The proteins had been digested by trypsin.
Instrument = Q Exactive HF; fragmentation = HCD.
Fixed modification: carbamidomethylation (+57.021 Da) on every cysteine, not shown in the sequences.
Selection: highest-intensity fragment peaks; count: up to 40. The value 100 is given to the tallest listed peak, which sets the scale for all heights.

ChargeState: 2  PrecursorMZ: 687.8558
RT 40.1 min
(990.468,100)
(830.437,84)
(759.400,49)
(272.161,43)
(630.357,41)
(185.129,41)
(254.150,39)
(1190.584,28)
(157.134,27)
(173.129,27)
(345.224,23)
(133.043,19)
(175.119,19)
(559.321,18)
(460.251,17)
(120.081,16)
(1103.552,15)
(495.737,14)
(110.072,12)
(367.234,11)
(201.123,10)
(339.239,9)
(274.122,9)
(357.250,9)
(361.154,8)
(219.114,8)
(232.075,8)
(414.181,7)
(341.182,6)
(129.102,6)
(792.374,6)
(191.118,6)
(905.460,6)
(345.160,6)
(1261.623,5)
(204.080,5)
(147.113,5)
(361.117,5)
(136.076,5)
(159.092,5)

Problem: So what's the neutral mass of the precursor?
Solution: The calculation (m/z − 1.00728) × 2 returns 1373.697 Da.

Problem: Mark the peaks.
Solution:
Imm-C(cam): 133.043
a2: 157.134
int(SL-CO): 173.129
y1: 175.119
b2: 185.129
int(SL): 201.123
int(CA-CO): 204.080
int(CA): 232.075
b3-H2O: 254.150
b3: 272.161
int(LC): 274.122
int(LCA): 345.160
y3: 345.224
int(CAE): 361.117
int(SLC): 361.154
b4-H2O: 367.234
y4: 460.251
y9++: 495.737
y5: 559.321
y6: 630.357
y7: 759.400
y8: 830.437
y9: 990.468
y10: 1103.552
y11: 1190.584
y12: 1261.623

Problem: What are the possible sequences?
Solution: LASLCAEAVDAVR
Conf.: 99%

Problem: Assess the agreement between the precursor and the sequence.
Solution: The calculated m/z equals 687.8559; accordingly, the error equals -0.2 ppm.

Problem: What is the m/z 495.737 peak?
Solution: The peak at m/z 495.737 is y9++: the last 9 residues (CAEAVDAVR), charge 2+.

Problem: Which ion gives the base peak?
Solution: m/z 990.468 is y9: the last 9 residues (CAEAVDAVR), charge 1+.

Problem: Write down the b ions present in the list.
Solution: b2 and b3.